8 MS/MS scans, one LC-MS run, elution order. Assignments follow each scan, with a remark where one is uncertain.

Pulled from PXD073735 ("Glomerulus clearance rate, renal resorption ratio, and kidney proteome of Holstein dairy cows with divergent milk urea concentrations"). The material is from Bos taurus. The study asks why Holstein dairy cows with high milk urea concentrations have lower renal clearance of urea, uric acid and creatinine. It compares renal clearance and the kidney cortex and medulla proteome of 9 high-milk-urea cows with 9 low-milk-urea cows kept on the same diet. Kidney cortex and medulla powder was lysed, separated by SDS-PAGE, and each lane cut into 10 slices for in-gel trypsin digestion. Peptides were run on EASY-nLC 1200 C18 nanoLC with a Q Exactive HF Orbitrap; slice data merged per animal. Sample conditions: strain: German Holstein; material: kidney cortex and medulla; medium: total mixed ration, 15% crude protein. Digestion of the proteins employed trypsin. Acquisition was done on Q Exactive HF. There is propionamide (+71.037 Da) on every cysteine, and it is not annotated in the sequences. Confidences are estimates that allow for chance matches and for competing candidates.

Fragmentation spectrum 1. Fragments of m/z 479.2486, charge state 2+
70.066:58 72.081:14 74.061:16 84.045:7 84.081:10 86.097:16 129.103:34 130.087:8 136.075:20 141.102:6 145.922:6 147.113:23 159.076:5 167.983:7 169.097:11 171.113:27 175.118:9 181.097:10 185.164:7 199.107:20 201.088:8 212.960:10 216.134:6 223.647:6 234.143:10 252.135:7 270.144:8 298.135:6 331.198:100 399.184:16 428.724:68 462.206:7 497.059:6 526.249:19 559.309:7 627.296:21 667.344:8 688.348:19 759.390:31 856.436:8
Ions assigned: 147.113 -> y1 +K; 234.143 -> y2 +S; 331.198 -> y3 +P; 559.309 -> y5 +ID; 688.348 -> y6 +E; 759.390 -> y7 +A; 856.436 -> y8 +P; 428.724 -> y8^2; 199.107 -> b2 +TP; 270.144 -> b3 +A; 399.184 -> b4 +E; 627.296 -> b6 +ID; 129.103 -> y1-H2O; 130.087 -> y1-NH3; 216.134 -> y2-H2O; 181.097 -> b2-H2O; 252.135 -> b3-H2O; 74.061 -> a1; 171.113 -> a2; 141.102 -> internal PA-CO; 169.097 -> internal PA; 201.088 -> internal AE; 526.249 -> internal PAEID; 70.066 -> Imm-P; 84.045 -> Imm-E-H2O; 84.081 -> Imm-K-NH3; 86.097 -> Imm-L/I
Top candidate: TPAEIDPSK
Match probability: 0.99
Molecular formula: C41H68N10O16 | Share of listed intensity explained: 84% | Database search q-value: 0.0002 | Cleavage: one end was not made by the enzyme

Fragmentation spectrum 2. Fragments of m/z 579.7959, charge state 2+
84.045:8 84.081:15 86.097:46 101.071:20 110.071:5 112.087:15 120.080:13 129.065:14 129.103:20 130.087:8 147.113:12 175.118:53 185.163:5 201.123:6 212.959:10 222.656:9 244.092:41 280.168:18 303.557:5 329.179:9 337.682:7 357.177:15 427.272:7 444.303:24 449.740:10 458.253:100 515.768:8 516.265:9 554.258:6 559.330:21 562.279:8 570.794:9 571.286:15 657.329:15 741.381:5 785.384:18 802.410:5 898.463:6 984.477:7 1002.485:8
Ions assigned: 175.118 -> y1 +R; 444.303 -> y3 +IR; 559.330 -> y4 +D; 337.682 -> y5^2 +D; 802.410 -> y6 +Q; 458.253 -> y7^2 +L; 515.768 -> y8^2 +D; 129.065 -> b2 +GA; 244.092 -> b3 +D; 357.177 -> b4 +L; 984.477 -> b9; 427.272 -> y3-NH3; 657.329 -> y5-NH3; 785.384 -> y6-NH3; 898.463 -> y7-NH3; 449.740 -> y7-NH3^2; 101.071 -> a2; 329.179 -> a4; 570.794 -> precursor-H2O^2; 571.286 -> precursor-NH3^2; 84.045 -> Imm-Q-NH3; 86.097 -> Imm-L/I; 112.087 -> Imm-R-NH3; 516.265 -> y8^2 M+1
Top candidate: GADLQDDIRR
Match probability: 0.99
Molecular formula: C46H79N17O18 | Share of listed intensity explained: 76% | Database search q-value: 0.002 | Protein's organism: Bos taurus | Cleavage: one end was not made by the enzyme

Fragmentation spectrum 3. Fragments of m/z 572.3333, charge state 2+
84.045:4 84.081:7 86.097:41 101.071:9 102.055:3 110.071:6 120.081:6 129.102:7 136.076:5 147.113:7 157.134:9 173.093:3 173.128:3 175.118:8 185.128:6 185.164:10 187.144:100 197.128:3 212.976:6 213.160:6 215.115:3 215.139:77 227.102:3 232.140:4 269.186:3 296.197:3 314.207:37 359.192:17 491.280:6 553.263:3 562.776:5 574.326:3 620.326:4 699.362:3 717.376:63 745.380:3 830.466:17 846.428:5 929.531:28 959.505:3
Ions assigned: 147.113 -> y1 +K; 491.280 -> y5; 620.326 -> y6 +E; 717.376 -> y7 +P; 359.192 -> y7^2; 830.466 -> y8 +L; 929.531 -> y9 +V; 215.139 -> b2 +TI; 314.207 -> b3 +V; 129.102 -> y1-H2O; 699.362 -> y7-H2O; 197.128 -> b2-H2O; 296.197 -> b3-H2O; 187.144 -> a2; 185.164 -> internal IV-CO; 213.160 -> internal IV; 227.102 -> internal PE; 84.045 -> Imm-E-H2O; 84.081 -> Imm-K-NH3; 86.097 -> Imm-L/I; 102.055 -> Imm-E
Top candidate: TIVLPEGTSVK
Match probability: 0.99
Molecular formula: C51H90N12O17 | Share of listed intensity explained: 83% | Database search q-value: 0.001 | Protein's organism: Bos taurus | Cleavage: one end was not made by the enzyme

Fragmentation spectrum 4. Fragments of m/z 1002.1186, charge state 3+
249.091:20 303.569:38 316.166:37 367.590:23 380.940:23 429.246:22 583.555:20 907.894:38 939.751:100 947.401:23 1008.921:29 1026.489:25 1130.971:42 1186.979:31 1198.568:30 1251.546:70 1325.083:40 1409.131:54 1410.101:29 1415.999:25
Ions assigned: 1026.489 -> y9; 1198.568 -> y11 +TA; 907.894 -> y16^2; 1008.921 -> y18^2 +SD; 1130.971 -> y20^2 +DE; 1251.546 -> y22^2 +LQ; 1325.083 -> y23^2 +F; 1409.131 -> y25^2 +PA; 939.751 -> y25^3; 316.166 -> internal PAF; 429.246 -> internal PAFL
Top candidate: SVPAFLQDESDDRETDTASEGSYQLSR as its M+1 isotope
Match probability: 0.90
Molecular formula: C124H191N35O52 | Share of listed intensity explained: 68% | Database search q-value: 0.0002 | Protein's organism: Bos taurus

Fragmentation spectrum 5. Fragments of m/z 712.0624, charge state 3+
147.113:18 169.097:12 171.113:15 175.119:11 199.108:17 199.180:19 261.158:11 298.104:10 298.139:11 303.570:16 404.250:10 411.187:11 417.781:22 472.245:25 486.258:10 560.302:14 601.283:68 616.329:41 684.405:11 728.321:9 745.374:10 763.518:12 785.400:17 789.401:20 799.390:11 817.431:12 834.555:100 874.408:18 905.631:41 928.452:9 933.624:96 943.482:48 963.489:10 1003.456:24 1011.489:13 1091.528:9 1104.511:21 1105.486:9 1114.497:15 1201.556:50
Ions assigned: 147.113 -> y1 +K; 404.250 -> y4 +SAV; 616.329 -> y6 +PD; 745.374 -> y7 +E; 874.408 -> y8 +E; 1003.456 -> y9 +E; 1104.511 -> y10 +T; 1201.556 -> y11 +P; 601.283 -> y11^2; 171.113 -> b2 +LG; 763.518 -> b7; 834.555 -> b8 +A; 417.781 -> b8^2; 933.624 -> b9 +V; 905.631 -> a9; 199.108 -> internal PT
Top candidate: LGLRPLLAVPTEEEPDSAVK
Match probability: 0.99
Molecular formula: C95H160N24O31 | Share of listed intensity explained: 62% | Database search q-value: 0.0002 | Protein's organism: Bos taurus | Cleavage: one end was not made by the enzyme

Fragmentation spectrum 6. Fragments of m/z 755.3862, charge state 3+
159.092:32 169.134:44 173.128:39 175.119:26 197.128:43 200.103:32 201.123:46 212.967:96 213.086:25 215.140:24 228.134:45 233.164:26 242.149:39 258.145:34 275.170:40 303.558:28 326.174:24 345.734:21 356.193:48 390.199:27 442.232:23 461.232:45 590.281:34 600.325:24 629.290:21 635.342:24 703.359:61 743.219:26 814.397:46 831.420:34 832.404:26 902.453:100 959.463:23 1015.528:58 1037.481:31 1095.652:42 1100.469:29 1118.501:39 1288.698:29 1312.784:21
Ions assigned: 275.170 -> y2 +QK; 390.199 -> y3 +D; 461.232 -> y4 +A; 590.281 -> y5 +E; 703.359 -> y6 +L; 831.420 -> y7 +Q; 902.453 -> y8 +A; 1015.528 -> y9 +L; 228.134 -> b2 +VQ; 356.193 -> b3 +Q; 600.325 -> b5 +MI; 258.145 -> y2-NH3; 814.397 -> y7-NH3; 173.128 -> internal SL-CO; 200.103 -> internal AQ; 201.123 -> internal SL; 242.149 -> internal QL; 442.232 -> internal AQLE
Top candidate: VQQMIGQM(ox)DSLLAQLEADQK as its M+2 isotope
Match probability: 0.75
Close rivals: VQQM(ox)IGQMDSLLAQLEADQK as its M+2 isotope, probability 0.15
These differ only in where the modification sits.
Protein's organism: Bos taurus

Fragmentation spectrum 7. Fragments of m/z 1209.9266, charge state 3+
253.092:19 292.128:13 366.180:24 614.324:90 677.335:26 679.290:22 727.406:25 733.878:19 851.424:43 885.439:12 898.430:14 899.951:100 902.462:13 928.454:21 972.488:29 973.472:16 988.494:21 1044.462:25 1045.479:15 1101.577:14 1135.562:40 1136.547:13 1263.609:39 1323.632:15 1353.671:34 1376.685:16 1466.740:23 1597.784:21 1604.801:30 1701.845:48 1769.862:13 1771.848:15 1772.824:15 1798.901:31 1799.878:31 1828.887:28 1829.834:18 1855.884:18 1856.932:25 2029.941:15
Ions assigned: 614.324 -> y5; 727.406 -> y6 +L; 972.488 -> y8 +AC; 1135.562 -> y9 +Y; 1263.609 -> y10 +Q; 1376.685 -> y11 +I; 1604.801 -> y13 +PM; 1701.845 -> y14 +P; 851.424 -> y14^2; 1798.901 -> y15 +P; 899.951 -> y15^2; 1855.884 -> y16 +G; 928.454 -> y16^2; 2029.941 -> y17 +C; 253.092 -> b2 +DH; 366.180 -> b3 +L; 1044.462 -> b9; 1353.671 -> b12 +PLV; 677.335 -> b12^2; 1466.740 -> b13 +L; 733.878 -> b13^2; 1597.784 -> b14 +M; 1771.848 -> b15 +C; 1828.887 -> b16 +G; 292.128 -> internal QY; 679.290 -> internal PPPEEE
Top candidate: DHLPPPEEEPLVLMCGPPPMIQYACLPNLDR as its M+1 isotope
Match probability: 0.99
Molecular formula: C161H252N40O47S4 | Share of listed intensity explained: 78% | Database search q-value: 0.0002 | Protein's organism: Bos taurus

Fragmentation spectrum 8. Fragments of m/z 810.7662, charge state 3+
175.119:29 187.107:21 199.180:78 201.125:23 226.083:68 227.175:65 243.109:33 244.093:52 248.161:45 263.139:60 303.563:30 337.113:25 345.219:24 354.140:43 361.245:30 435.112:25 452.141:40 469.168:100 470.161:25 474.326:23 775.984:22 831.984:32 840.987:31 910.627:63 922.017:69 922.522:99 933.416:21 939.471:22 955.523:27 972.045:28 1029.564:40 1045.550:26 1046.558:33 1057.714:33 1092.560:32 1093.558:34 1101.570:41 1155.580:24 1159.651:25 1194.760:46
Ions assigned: 248.161 -> y2 +TK; 361.245 -> y3 +L; 474.326 -> y4 +I; 910.627 -> y8; 1057.714 -> y9 +F; 1194.760 -> y10 +H; 840.987 -> y14^2; 922.522 -> y15^2 +Y; 972.045 -> y16^2 +V; 1029.564 -> y17^2 +D; 244.093 -> b2 +EN; 831.984 -> y14-H2O^2; 226.083 -> b2-H2O; 354.140 -> b3-H2O; 469.168 -> b4-H2O; 470.161 -> b4-NH3; 199.180 -> internal LL-CO; 227.175 -> internal LL; 243.109 -> internal NQ; 263.139 -> internal VY
Top candidate: ENQDVYEEN(deam)LHFPLLLILTK as its M+1 isotope
Match probability: 0.75
Close rivals: ENQDVYEENLHFPLLLILTK as its M+2 isotope, probability 0.15
Deamidation and a 13C precursor both add about 1 Da.
Protein's organism: Bos taurus